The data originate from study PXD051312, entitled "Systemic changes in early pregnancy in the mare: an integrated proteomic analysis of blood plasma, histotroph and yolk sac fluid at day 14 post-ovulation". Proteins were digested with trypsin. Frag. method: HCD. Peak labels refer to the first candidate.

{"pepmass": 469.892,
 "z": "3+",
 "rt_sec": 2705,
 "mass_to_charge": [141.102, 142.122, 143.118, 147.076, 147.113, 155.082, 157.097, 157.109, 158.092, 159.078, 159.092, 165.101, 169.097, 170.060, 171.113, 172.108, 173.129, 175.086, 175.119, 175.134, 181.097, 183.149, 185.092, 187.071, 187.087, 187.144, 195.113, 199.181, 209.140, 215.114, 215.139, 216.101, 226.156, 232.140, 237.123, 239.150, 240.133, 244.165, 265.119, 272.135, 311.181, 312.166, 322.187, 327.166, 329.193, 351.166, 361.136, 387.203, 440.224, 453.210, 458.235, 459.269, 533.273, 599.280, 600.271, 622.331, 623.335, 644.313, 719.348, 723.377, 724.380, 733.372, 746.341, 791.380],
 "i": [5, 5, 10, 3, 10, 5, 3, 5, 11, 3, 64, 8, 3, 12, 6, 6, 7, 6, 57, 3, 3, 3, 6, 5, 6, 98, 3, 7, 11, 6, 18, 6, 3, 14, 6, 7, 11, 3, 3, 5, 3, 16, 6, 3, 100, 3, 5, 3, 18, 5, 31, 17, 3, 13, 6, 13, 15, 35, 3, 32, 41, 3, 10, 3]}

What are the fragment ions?
175.12  y1 +R
232.14  y2 +G
329.19  y3 +P
165.10  y3^2+
458.24  y4 +E
644.31  y5 +W
791.38  y6 +F
157.11  y1-18
158.09  y1-17
215.11  y2-17
311.18  y3-18
312.17  y3-17
440.22  y4-18
239.15  b2-18
240.13  b2-17
327.17  b3-17
599.28  b6-18
746.34  b7-18
155.08  int(PG)
159.08  int(GE-28)
187.07  int(GE)
361.14  int(SSGE)
159.09  imm. W

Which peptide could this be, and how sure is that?
QKSSGEFWEPGR (prob. 99%)

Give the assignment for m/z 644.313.
m/z 644.313 is due to y5, that is, the last 5 residues (WEPGR), charge 1+.

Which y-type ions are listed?
y1, y2, y3, y4, y5 and y6.